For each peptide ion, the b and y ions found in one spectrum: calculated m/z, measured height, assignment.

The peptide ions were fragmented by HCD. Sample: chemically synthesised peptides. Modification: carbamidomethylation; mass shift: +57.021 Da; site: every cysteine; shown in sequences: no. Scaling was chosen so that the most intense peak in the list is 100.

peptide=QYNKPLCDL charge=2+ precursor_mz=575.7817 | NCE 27
132.102 34.4% "y1"
247.129 50.4% "y2"
292.129 14.7% "b2"
372.706 3.5% "b6^2"
406.172 6.6% "b3"
407.159 56.3% "y3"
430.221 6.9% "y7^2"
452.721 3.6% "b7^2"
510.234 34.0% "b8^2"
520.244 5.0% "y4"
534.267 3.7% "b4"
617.296 100.0% "y5"
631.320 1.8% "b5"
744.404 10.9% "b6"
745.391 33.7% "y6"
859.434 74.2% "y7"
904.435 7.6% "b7"
1019.461 7.2% "b8"
1022.498 19.7% "y8"

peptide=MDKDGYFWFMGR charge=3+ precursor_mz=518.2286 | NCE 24
175.119 2.7% "y1"
232.140 9.3% "y2"
247.075 1.2% "b2"
255.628 11.2% "y4^2"
348.668 12.3% "y5^2"
355.644 0.9% "b6^2"
363.181 39.9% "y3"
375.170 0.7% "b3"
422.202 3.0% "y6^2"
429.179 2.7% "b7^2"
490.197 2.5% "b4"
510.249 100.0% "y4"
522.218 9.1% "b8^2"
595.752 2.5% "b9^2"
653.805 5.8% "y10^2"
696.329 46.4% "y5"
710.281 19.5% "b6"
711.319 22.3% "y11^2"
843.397 4.2% "y6"
857.350 34.1% "b7"
1043.429 10.5% "b8"
1063.482 0.8% "y8"

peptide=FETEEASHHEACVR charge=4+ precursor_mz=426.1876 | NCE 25
175.119 13.9% "y1"
274.187 8.9% "y2"
277.118 41.1% "b2"
332.487 4.9% "y8^3"
356.166 15.1% "y9^3"
378.166 4.7% "b3"
386.182 22.3% "y6^2"
399.181 3.4% "y10^3"
434.218 21.6% "y3"
442.195 4.1% "y11^3"
454.711 31.8% "y7^2"
475.877 96.8% "y12^3"
498.227 64.3% "y8^2"
505.255 15.9% "y4"
507.209 37.9% "b4"
518.892 11.9% "y13^3"
533.746 80.3% "y9^2"
598.267 100.0% "y10^2"
634.298 15.4% "y5"
636.251 9.9% "b5"
662.789 43.1% "y11^2"
713.312 5.1% "y12^2"
771.357 23.0% "y6"

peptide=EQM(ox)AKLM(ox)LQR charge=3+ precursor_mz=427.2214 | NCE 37
175.119 59.5% "y1"
208.634 1.7% "y3^2"
258.108 3.4% "b2"
303.178 58.3% "y2"
338.694 5.3% "y5^2"
402.742 35.6% "y6^2"
416.262 100.0% "y3"
438.260 31.1% "y7^2"
511.778 4.1% "y8^2"
563.297 43.3% "y4"
676.381 59.5% "y5"
804.476 7.1% "y6"
875.513 4.0% "y7"

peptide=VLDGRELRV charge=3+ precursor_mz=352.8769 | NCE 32
118.086 9.0% "y1"
274.187 16.8% "y2"
365.222 100.0% "y6^2"
387.271 19.0% "y3"
422.735 45.2% "y7^2"
479.277 48.6% "y8^2"
516.314 13.5% "y4"

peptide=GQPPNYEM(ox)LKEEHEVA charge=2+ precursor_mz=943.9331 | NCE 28
186.087 7.9% "b2"
283.140 1.3% "b3"
380.193 0.4% "b4"
455.225 2.3% "y4"
584.267 1.1% "y5"
657.299 0.8% "b6"
713.310 1.1% "y6"
754.340 0.6% "y12^2"
785.354 1.2% "b13^2"
786.342 0.3% "b7"
802.867 2.3% "y13^2"
841.405 1.6% "y7"
849.875 3.2% "b14^2"
851.393 100.0% "y14^2"
899.409 3.4% "b15^2"
954.489 0.4% "y8"
1101.525 0.9% "y9"
1230.567 1.1% "y10"
1303.599 0.4% "b11"
1393.630 0.5% "y11"
1432.641 0.4% "b12"
1507.673 0.4% "y12"
1604.726 2.3% "y13"
1701.779 1.9% "y14"

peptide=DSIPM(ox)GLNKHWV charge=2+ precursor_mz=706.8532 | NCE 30
118.086 1.6% "y1"
203.066 9.2% "b2"
304.166 12.9% "y2"
316.150 1.7% "b3"
441.224 9.4% "y3"
500.755 3.3% "y8^2"
549.282 100.0% "y9^2"
555.274 3.9% "b10^2"
569.319 3.0% "y4"
605.824 4.1% "y10^2"
648.314 7.6% "b11^2"
649.340 4.0% "y11^2"
683.362 4.1% "y5"
796.446 0.9% "y6"
853.468 8.9% "y7"
1000.503 2.8% "y8"
1097.556 27.0% "y9"

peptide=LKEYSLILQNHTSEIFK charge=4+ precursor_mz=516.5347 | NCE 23
147.113 1.3% "y1"
242.186 1.0% "b2"
294.181 1.5% "y2"
311.166 1.5% "b5^2"
367.708 3.7% "b6^2"
368.521 0.4% "y9^3"
371.229 0.5% "b3"
406.216 7.2% "y10^3"
407.265 1.2% "y3"
424.250 2.7% "b7^2"
431.227 0.7% "y7^2"
443.910 10.2% "y11^3"
480.792 0.4% "b8^2"
481.605 2.5% "y12^3"
488.248 5.3% "y8^2"
509.944 1.0% "b13^3"
510.616 1.2% "y13^3"
534.292 1.8% "b4"
536.308 2.3% "y4"
552.278 15.2% "y9^2"
608.820 100.0% "y10^2"
621.324 10.5% "b5"
623.340 1.2% "y5"
650.683 4.3% "y16^3"
665.362 55.2% "y11^2"
721.904 8.1% "y12^2"
724.388 1.8% "y6"
734.408 30.2% "b6"
765.420 1.0% "y13^2"
847.492 7.1% "b7"
861.446 1.0% "y7"
885.475 0.3% "b15^2"
975.489 1.8% "y8"

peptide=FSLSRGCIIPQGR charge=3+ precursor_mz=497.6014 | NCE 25
175.119 3.2% "y1"
229.130 14.6% "y4^2"
235.108 10.9% "b2"
285.672 2.9% "y5^2"
360.199 1.2% "y3"
404.692 7.5% "b7^2"
457.252 100.0% "y4"
461.234 9.7% "b8^2"
517.776 2.1% "b9^2"
528.790 1.3% "y9^2"
591.325 1.0% "b5"
628.848 68.8% "y11^2"
672.364 57.4% "y12^2"
808.377 10.0% "b7"
921.461 32.1% "b8"
1034.545 5.1% "b9"

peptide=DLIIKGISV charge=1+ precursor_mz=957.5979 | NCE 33
229.118 59.8% "b2"
342.202 100.0% "b3"
455.286 9.2% "b4"
503.319 38.2% "y5"
616.403 14.4% "y6"
640.403 39.8% "b6"
753.487 10.5% "b7"